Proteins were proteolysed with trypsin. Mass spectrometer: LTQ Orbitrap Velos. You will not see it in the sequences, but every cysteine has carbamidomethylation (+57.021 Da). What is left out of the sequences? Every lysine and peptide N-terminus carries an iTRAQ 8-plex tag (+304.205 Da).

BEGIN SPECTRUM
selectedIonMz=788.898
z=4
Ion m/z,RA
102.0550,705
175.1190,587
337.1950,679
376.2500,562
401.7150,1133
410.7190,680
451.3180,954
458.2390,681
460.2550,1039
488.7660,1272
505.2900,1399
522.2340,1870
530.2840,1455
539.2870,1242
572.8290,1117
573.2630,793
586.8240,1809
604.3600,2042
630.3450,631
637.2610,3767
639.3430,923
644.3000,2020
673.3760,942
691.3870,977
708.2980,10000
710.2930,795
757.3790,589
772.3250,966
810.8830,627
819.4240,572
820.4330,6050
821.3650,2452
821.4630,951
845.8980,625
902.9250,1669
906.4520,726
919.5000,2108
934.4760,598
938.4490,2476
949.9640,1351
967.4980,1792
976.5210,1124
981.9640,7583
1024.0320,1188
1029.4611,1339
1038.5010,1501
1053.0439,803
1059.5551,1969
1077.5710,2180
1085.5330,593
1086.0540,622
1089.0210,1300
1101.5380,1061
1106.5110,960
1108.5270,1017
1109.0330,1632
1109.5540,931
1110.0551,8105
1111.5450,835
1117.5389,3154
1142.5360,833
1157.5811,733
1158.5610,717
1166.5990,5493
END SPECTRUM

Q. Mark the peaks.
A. y1 +R 175.1190, y4 +AM[Oxidation]E 522.2340, y5 +D 637.2610, y6 +A 708.2980, y8 +LI 934.4760, y10 +GD 1106.5110, y15^2+ 845.8980, y16^2+ +N 902.9250, y17^2+ +A 938.4490, y18^2+ +S 981.9640, y19^2+ +I 1038.5010, y20^2+ +T 1089.0210, y21^2+ +G 1117.5389, b1 +A 376.2500, b2 +E 505.2900, b3 +V 604.3600, b4 +S 691.3870, b5 +Q[Deamidated] 820.4330, b6 +V 919.5000, b7 +G 976.5210, b8 +T 1077.5710, b16^2+ 967.4980, b17^2+ +I 1024.0320, b19^2+ +GD 1110.0551, b20^2+ +L 1166.5990, y5-64 573.2630, y6-64 644.3000, y7-64 757.3790, y17-64^2+ 906.4520, y18-64^2+ 949.9640, y21-64^2+ 1085.5330, y21-18^2+ 1108.5270, y21-17^2+ 1109.0330, y22-17^2+ 1158.5610, b4-18 673.3760, b8-18 1059.5551, b19-17^2+ 1101.5380, b20-18^2+ 1157.5811, imm(E) 102.0550

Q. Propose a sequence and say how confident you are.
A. AEVSQ[Deamidated]VGTISANADREIGDLIADAM[Oxidation]ER
Confidence in the match: high, 99%

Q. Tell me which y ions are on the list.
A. y1, y4, y5, y6, y8, y10, y15, y16, y17, y18, y19, y20 and y21.

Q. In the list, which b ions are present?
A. b1, b2, b3, b4, b5, b6, b7, b8, b16, b17, b19 and b20.

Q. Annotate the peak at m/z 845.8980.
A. Identity of m/z 845.8980: y15^2+ - the last 15 residues (ADREIGDLIADAMER), charge 2+.